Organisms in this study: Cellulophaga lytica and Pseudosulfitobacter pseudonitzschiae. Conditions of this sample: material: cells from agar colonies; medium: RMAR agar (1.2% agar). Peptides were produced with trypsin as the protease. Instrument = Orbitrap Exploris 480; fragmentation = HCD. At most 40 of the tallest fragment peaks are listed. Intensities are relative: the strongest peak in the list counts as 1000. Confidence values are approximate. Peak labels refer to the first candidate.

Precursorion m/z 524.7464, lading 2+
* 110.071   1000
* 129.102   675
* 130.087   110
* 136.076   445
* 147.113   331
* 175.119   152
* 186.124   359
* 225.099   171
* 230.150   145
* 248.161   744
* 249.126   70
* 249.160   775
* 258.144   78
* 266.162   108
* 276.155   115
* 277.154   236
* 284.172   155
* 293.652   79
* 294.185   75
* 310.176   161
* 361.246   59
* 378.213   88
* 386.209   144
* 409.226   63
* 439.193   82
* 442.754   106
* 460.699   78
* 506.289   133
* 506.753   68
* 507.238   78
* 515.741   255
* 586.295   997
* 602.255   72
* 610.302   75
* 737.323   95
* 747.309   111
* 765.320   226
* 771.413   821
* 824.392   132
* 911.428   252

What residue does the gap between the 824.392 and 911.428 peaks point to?
Difference 87.036, in line with serine (S) (residue mass 87.032).

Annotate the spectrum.
y1 at 147.113, y2 at 284.172, y4 at 610.302, y6 at 824.392, y7 at 911.428, b2 at 225.099, b4 at 439.193, b5 at 602.255, b6 at 765.320, y1-18 at 129.102, y1-17 at 130.087, y2-18 at 266.162, b6-18 at 747.309, a6 at 737.323, p-18(2+) at 515.741, H immonium at 110.071, Y immonium at 136.076

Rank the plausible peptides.
HSVDYYHK
Estimated probability: 99%

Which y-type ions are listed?
y1, y2, y4, y6 and y7.

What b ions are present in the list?
b2, b4, b5 and b6.

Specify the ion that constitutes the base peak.
What appears at m/z 110.071 is H immonium, namely the immonium ion of histidine.